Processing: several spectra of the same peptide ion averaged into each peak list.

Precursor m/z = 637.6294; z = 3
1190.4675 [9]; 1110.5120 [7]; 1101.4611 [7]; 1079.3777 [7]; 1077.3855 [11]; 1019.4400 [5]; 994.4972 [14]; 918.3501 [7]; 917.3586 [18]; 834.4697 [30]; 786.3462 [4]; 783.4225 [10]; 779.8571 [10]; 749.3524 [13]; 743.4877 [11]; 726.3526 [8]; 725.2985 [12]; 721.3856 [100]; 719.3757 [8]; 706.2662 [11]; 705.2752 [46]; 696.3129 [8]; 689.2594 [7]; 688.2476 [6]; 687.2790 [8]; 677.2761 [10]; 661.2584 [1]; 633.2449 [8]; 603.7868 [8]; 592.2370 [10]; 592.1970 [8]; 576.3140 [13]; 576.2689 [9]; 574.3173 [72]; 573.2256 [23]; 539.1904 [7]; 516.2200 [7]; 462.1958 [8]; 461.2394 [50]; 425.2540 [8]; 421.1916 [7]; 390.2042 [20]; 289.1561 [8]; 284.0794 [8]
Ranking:
#1 TC[Carbamidomethyl]ISENPDC[Carbamidomethyl]LFIATNR (confidence 0.99)
PTMs: carbamidomethylation on C2 and carbamidomethylation on C9
Cleavages seen: 9 of 15
Order not shown by the fragments: T1-S4, E5-N6, P7-D8, N15-R16
Assigned peaks:
289.1561	y2
390.2042	y3
461.2394	y4
462.1958	b4
573.2256	b5-H2O
574.3173	y5
603.7868	y10++
677.2761	a6
687.2790	b6-H2O
688.2476	b6-NH3
705.2752	b6
721.3856	y6
834.4697	y7
917.3586	b8
918.3501	b8 iso1
994.4972	y8
1077.3855	b9
1190.4675	b10

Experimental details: Derived from Zea mays. These are CID spectra.